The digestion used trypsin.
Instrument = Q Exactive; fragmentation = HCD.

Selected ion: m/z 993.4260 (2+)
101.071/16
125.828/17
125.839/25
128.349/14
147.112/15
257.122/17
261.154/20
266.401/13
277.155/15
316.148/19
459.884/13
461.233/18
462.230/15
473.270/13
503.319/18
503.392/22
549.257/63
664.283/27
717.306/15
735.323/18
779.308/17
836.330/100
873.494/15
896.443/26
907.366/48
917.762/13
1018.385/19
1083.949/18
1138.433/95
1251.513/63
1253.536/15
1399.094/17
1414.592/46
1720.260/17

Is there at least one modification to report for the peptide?
The answer is no.

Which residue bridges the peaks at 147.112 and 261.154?
The spacing comes out at 114.042. That corresponds to asparagine (N), residue mass 114.043.

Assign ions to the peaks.
  836.330 y8
  1138.433 y11
  549.257 y5
  1251.513 y12
  907.366 y9
  664.283 y6
  261.154 y2
  316.148 b3
  735.323 b7
  779.308 y7
  257.122 AGQ internal
  101.071 immonium Q
  277.155 YL internal
  462.230 y4
  717.306 b7-H2O
  147.112 y1

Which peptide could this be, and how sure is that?
LSDAGQYLCQAGDDSNSNK (0.99)